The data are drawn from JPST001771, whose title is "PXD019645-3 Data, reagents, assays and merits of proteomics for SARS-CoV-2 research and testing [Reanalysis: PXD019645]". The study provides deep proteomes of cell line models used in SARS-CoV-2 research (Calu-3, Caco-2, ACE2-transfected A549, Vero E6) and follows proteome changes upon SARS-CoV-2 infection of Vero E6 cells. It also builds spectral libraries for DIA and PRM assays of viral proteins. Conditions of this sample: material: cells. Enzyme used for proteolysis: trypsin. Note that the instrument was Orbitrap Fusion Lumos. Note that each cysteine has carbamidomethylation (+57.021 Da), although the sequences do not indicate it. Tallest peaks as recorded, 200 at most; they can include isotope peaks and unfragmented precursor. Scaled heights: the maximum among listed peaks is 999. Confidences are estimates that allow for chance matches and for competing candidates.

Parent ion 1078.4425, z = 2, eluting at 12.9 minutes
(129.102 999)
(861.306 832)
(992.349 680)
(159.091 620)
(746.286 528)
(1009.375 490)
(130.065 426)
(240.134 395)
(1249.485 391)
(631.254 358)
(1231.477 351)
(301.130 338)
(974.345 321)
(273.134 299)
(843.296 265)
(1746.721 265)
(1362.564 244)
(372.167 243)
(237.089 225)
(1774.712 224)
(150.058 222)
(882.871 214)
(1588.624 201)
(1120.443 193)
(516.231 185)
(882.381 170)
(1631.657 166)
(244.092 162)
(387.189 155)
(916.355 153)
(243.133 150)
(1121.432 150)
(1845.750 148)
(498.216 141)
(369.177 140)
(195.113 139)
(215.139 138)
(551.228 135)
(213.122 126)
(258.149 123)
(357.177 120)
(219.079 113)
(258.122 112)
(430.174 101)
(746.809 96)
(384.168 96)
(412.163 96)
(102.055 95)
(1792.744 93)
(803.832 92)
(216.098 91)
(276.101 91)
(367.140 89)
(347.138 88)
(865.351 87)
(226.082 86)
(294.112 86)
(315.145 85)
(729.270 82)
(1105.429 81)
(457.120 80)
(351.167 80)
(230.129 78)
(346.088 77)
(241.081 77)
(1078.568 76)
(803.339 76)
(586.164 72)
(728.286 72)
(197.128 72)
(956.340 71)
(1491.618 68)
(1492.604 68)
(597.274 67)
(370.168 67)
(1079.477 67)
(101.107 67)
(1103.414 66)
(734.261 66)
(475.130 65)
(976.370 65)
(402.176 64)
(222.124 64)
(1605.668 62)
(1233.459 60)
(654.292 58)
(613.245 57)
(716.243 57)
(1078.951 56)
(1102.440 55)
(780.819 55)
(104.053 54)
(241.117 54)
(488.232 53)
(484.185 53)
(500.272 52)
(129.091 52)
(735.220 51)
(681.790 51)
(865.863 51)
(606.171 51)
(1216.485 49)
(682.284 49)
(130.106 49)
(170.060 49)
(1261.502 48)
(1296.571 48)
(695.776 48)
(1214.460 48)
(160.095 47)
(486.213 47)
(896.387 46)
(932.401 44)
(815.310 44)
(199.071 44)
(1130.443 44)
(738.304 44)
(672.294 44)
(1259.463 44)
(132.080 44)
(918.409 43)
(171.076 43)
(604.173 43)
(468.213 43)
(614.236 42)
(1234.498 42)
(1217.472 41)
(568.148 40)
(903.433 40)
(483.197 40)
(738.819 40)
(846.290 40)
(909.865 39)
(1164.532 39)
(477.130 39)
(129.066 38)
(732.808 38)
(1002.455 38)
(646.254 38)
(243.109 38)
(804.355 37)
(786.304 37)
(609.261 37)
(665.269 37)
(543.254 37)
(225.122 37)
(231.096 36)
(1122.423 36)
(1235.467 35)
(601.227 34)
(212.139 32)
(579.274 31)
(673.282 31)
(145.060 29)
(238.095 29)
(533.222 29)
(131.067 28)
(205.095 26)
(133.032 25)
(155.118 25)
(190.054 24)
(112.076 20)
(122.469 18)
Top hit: KEEEDDDMKELENWAGSM (99%)
Chemical formula: C88H134N22O37S2
Monoisotopic mass: 2154.8722 Da
Bonds covered: 16 of 17
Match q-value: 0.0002
Peak identities:
101.11: a(1)
102.06: immonium E
104.05: immonium M
129.07: int. AG
145.06: int. GS
150.06: y(1)
159.09: immonium W
160.10: immonium W 13C
215.14: int. EL-CO
216.10: int. AGS
219.08: y(2)-H2O
225.12: int. EL-H2O
226.08: int. EN-H2O
230.13: int. WA-CO
237.09: y(2)
238.10: y(2) 13C
240.13: b(2)-H2O
241.12: b(2)-NH3
243.13: int. EL
244.09: int. EN
258.12: int. WA
258.15: b(2)
273.13: int. NW-CO
276.10: y(3)-H2O
294.11: y(3)
301.13: int. NW
315.15: int. WAG
346.09: int. DDD
347.14: y(4)-H2O
357.18: int. LEN
369.18: b(3)-H2O
370.17: b(3)-NH3
372.17: int. NWA
387.19: b(3)
402.18: int. WAGS
412.16: int. ENW-H2O
430.17: int. ENW
475.13: int. EDDD
477.13: int. DDDM
488.23: a(4)
498.22: b(4)-H2O
500.27: int. KELE
516.23: b(4)
533.22: y(5)-H2O
543.25: int. LENW
551.23: y(5)
613.25: b(5)-H2O
614.24: b(5)-NH3
631.25: b(5)
665.27: y(6)
673.28: b(11)-NH3(2+)
681.79: b(11)(2+)
728.29: b(6)-H2O
729.27: b(6)-NH3
746.29: b(6)
803.34: b(13)(2+)
843.30: b(7)-H2O
861.31: b(7)
896.39: b(14)(2+)
974.35: b(8)-H2O
992.35: b(8)
1102.44: b(9)-H2O
1103.41: b(9)-NH3
1120.44: b(9)
1164.53: y(10)
1231.48: b(10)-H2O
1249.49: b(10)
1362.56: b(11)
1491.62: b(12)
1588.62: b(13)-NH3
1605.67: b(13)
1774.71: b(14)-NH3
1845.75: b(15)-NH3